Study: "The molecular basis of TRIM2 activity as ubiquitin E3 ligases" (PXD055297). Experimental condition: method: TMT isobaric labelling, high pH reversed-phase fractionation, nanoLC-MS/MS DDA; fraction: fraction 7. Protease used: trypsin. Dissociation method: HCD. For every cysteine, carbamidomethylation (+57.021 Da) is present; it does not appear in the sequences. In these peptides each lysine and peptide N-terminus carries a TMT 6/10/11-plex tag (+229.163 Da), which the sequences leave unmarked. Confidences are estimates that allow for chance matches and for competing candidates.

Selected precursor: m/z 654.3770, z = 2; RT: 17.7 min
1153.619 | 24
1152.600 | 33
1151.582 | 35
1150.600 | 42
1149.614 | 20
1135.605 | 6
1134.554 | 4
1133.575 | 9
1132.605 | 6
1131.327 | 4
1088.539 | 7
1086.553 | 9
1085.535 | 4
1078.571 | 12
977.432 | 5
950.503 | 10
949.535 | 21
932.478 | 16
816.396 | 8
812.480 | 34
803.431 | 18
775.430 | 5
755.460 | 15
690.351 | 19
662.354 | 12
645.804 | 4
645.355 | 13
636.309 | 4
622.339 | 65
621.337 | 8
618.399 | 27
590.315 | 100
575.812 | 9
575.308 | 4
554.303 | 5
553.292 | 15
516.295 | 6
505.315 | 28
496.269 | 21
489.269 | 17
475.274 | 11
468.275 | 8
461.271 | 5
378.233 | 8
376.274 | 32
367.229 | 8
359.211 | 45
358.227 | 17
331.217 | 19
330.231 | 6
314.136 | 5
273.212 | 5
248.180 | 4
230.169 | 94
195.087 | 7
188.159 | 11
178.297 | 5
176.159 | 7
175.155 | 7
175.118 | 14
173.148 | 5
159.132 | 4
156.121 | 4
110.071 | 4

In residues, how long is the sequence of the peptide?
7 residues in total.

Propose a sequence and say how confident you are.
EHGHLEK
Certainty: 0.99

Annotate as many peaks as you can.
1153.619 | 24 ?
1152.600 | 33 ?
1151.582 | 35 ?
1150.600 | 42 ?
1149.614 | 20 ?
1135.605 | 6 ?
1134.554 | 4 ?
1133.575 | 9 ?
1132.605 | 6 ?
1131.327 | 4 ?
1088.539 | 7 ?
1086.553 | 9 ?
1085.535 | 4 ?
1078.571 | 12 ?
977.432 | 5 ?
950.503 | 10 ?
949.535 | 21 y6
932.478 | 16 b6
816.396 | 8 ?
812.480 | 34 y5
803.431 | 18 b5
775.430 | 5 ?
755.460 | 15 y4
690.351 | 19 b4
662.354 | 12 a4
645.804 | 4 ?
645.355 | 13 ?
636.309 | 4 ?
622.339 | 65 ?
621.337 | 8 ?
618.399 | 27 y3
590.315 | 100 ?
575.812 | 9 ?
575.308 | 4 ?
554.303 | 5 ?
553.292 | 15 b3
516.295 | 6 ?
505.315 | 28 y2
496.269 | 21 b2
489.269 | 17 ?
475.274 | 11 y6++
468.275 | 8 a2
461.271 | 5 ?
378.233 | 8 y4++
376.274 | 32 y1
367.229 | 8 ?
359.211 | 45 b1
358.227 | 17 ?
331.217 | 19 a1
330.231 | 6 ?
314.136 | 5 ?
273.212 | 5 ?
248.180 | 4 ?
230.169 | 94 whole tag
195.087 | 7 ?
188.159 | 11 ?
178.297 | 5 ?
176.159 | 7 ?
175.155 | 7 ?
175.118 | 14 ?
173.148 | 5 ?
159.132 | 4 ?
156.121 | 4 ?
110.071 | 4 H immonium